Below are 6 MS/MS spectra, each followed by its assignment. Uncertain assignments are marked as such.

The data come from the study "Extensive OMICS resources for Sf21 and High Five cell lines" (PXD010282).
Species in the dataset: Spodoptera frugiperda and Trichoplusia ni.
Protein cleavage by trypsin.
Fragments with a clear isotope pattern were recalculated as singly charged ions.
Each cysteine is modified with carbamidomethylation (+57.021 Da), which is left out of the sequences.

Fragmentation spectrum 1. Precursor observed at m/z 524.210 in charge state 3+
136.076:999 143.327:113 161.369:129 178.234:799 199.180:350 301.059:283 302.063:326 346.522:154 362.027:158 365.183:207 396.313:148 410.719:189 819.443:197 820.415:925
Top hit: none found

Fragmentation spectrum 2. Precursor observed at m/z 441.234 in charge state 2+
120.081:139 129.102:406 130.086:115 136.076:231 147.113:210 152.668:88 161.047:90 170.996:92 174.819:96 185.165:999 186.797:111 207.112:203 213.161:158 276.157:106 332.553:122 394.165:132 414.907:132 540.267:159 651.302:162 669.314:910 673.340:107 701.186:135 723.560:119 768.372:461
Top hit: LVETYEK
Assignment confidence: 0.90
Labelled peaks:
120.081 139 ?
129.102 406 y1-H2O
130.086 115 y1-NH3
136.076 231 Imm-Y
147.113 210 y1
152.668 88 ?
161.047 90 ?
170.996 92 ?
174.819 96 ?
185.165 999 a2
186.797 111 ?
207.112 203 ?
213.161 158 b2
276.157 106 y2
332.553 122 ?
394.165 132 int(ETY)
414.907 132 ?
540.267 159 y4
651.302 162 y5-H2O
669.314 910 y5
673.340 107 ?
701.186 135 ?
723.560 119 ?
768.372 461 y6

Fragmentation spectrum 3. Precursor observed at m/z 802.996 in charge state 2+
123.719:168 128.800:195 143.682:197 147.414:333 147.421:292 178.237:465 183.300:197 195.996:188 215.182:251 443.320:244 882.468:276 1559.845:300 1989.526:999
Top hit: IKRVLLDQLHELK
Assignment confidence: 0.60
Labelled peaks:
123.719 168 ?
128.800 195 ?
143.682 197 ?
147.414 333 ?
147.421 292 ?
178.237 465 ?
183.300 197 ?
195.996 188 ?
215.182 251 ?
443.320 244 ?
882.468 276 y7
1559.845 300 ?
1989.526 999 ?

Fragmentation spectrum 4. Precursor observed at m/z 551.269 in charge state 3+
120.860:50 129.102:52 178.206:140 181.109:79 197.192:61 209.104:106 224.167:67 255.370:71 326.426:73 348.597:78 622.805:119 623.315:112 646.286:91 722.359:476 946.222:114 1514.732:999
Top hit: HAAQPNYSPREPER
Assignment confidence: 0.60
Labelled peaks:
120.860 50 ?
129.102 52 ?
178.206 140 ?
181.109 79 a2
197.192 61 ?
209.104 106 b2
224.167 67 ?
255.370 71 ?
326.426 73 ?
348.597 78 ?
622.805 119 y10 2+
623.315 112 ?
646.286 91 ?
722.359 476 y12 2+
946.222 114 ?
1514.732 999 y13

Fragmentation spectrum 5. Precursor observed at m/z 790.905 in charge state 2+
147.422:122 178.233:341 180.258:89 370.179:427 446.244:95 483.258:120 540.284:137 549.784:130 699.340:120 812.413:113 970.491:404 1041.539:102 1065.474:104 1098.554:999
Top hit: GGKPEAAPATPDDARK
Assignment confidence: 0.60
Labelled peaks:
147.422 122 ?
178.233 341 ?
180.258 89 ?
370.179 427 ?
446.244 95 ?
483.258 120 ?
540.284 137 b6
549.784 130 ?
699.340 120 ?
812.413 113 ?
970.491 404 y9
1041.539 102 y10
1065.474 104 ?
1098.554 999 ?

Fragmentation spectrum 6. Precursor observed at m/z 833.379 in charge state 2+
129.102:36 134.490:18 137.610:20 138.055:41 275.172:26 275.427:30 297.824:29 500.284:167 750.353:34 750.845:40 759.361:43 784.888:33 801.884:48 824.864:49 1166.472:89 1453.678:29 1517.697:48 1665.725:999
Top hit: MAALIAPTDDMEMEK
Assignment confidence: 0.20
Could also be: MAAIIAPTDDMEMEK (confidence 0.20)
Labelled peaks (first sequence):
129.102 36 y1-H2O
134.490 18 ?
137.610 20 ?
138.055 41 ?
275.172 26 ?
275.427 30 ?
297.824 29 ?
500.284 167 b5
750.353 34 ?
750.845 40 ?
759.361 43 y14-NH3 2+
784.888 33 ?
801.884 48 ?
824.864 49 parent-NH3 2+
1166.472 89 y10
1453.678 29 ?
1517.697 48 y14-NH3
1665.725 999 ?